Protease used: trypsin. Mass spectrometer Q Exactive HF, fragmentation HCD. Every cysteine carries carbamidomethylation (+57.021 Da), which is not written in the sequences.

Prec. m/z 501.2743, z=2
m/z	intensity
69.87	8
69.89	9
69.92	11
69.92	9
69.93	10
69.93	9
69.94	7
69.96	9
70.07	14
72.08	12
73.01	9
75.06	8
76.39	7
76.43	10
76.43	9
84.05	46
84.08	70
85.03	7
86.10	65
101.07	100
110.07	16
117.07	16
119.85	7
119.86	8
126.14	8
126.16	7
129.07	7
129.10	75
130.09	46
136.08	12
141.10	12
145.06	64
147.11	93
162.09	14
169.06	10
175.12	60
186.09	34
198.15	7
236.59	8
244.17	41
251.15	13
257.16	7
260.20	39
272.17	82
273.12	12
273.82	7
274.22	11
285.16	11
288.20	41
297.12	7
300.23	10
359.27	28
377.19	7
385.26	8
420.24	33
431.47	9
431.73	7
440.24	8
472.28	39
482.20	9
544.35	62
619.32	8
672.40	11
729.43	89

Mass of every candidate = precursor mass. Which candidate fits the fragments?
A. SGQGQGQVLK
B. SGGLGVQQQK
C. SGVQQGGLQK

(A)
Per candidate, the matched b and y ions number 7 for A, 2 for B and 2 for C.

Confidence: 99%
Fragment matches:
ion	m/z
y1	147.11
y2	260.20
y3	359.27
y5	544.35
y7	729.43
b2	145.06
b3	273.12
y1-18	129.10
y1-17	130.09
a2	117.07
int GQV	285.16
V immonium	72.08
Q-17 immonium	84.05
K-17 immonium	84.08
L/I immonium	86.10
Q immonium	101.07